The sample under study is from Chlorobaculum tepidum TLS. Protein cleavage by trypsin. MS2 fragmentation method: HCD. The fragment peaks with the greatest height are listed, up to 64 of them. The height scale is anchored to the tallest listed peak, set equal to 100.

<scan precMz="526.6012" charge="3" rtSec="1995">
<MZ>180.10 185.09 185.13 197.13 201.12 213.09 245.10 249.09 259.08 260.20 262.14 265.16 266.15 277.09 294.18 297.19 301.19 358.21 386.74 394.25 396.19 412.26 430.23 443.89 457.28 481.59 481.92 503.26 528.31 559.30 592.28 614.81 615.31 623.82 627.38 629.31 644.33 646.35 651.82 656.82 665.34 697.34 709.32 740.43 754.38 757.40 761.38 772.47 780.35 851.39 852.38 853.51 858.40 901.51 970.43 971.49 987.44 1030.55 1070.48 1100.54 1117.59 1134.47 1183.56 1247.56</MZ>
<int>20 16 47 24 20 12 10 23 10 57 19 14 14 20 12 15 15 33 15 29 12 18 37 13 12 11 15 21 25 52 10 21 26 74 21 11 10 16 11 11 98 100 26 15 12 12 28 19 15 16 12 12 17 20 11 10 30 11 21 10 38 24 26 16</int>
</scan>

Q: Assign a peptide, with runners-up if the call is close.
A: ALM(ox)ESEELRNELK
Confidence: 0.99

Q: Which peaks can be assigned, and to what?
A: y(2) at 260.20, y(6) at 772.47, y(6)²⁺ at 386.74, y(7) at 901.51, y(8) at 1030.55, y(9) at 1117.59, y(9)²⁺ at 559.30, y(10)²⁺ at 623.82, y(11)²⁺ at 697.34, b(2) at 185.13, y(10)-H2O²⁺ at 614.81, y(11)-CH4SO²⁺ at 665.34, y(10)-H2O²⁺ iso1 at 615.31
Another precursor seems to contribute: IKNGITVAAGQDDFK, 3+, precursor 526.28. Ions: y(2) at 294.18, b(6) at 627.38, y(6) at 709.32, y(7) at 780.35, y(8) at 851.39